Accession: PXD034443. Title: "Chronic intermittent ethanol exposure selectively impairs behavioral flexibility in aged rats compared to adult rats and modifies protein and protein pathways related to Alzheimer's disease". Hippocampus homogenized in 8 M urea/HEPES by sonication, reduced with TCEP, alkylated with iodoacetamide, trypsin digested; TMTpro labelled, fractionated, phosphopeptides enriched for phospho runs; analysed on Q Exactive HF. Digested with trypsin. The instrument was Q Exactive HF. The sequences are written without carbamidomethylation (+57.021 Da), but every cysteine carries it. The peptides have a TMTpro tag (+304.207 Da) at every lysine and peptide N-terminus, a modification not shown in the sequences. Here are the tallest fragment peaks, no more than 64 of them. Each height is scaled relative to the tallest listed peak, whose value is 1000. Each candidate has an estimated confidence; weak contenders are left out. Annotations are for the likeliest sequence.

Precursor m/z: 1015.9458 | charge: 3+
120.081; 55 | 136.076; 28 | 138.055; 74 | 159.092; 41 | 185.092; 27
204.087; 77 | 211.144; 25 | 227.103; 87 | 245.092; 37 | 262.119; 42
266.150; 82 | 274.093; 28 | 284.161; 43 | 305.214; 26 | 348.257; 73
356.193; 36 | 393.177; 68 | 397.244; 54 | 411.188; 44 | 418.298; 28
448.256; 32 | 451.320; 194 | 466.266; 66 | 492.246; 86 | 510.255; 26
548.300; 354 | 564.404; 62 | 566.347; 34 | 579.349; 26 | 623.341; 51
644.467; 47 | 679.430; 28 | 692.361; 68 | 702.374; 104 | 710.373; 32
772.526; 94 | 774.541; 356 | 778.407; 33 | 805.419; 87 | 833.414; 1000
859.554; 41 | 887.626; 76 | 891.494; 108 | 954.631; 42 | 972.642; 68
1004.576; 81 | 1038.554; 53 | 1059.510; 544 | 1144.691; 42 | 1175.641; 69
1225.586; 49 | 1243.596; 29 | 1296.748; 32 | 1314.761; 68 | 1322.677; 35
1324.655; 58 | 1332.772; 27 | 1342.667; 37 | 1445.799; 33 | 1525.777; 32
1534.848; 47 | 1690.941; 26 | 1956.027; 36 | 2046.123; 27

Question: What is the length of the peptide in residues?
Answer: Residue count: 23.

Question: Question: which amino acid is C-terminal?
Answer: Lysine, symbol K.

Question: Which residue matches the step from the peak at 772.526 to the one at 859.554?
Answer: The step is 87.028; serine (S) has residue mass 87.032 and matches it.

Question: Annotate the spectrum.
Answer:
| m/z | ion |
|---|---|
| 451.320 | y_1 |
| 564.404 | y_2 |
| 774.541 | y_4 |
| 887.626 | y_5 |
| 1314.761 | y_22²⁺ |
| 418.298 | b_1 |
| 644.467 | b_3 |
| 772.526 | b_4 |
| 859.554 | b_5 |
| 972.642 | b_6 |
| 1144.691 | b_8 |
| 1332.772 | b_10 |
| 1534.848 | b_12 |
| 1690.941 | b_14 |
| 2046.123 | b_17 |
| 954.631 | b_6-H2O |
| 1445.799 | b_11-H2O |
| 356.193 | internal LNQ |
| 305.214 | tag ion |

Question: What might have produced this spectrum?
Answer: {"LLLQSLGDSTMAGVLNQLLPLIK": "very strong"}

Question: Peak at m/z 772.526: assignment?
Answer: The identity of the m/z 772.526 peak is b_4: the first 4 residues (LLLQ), charge 1+.

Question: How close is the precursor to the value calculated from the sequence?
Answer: Since the calculated m/z is 1015.9462, the error works out to -0.4 ppm.

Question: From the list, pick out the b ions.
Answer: b1, b3, b4, b5, b6, b8, b10, b12, b14 and b17.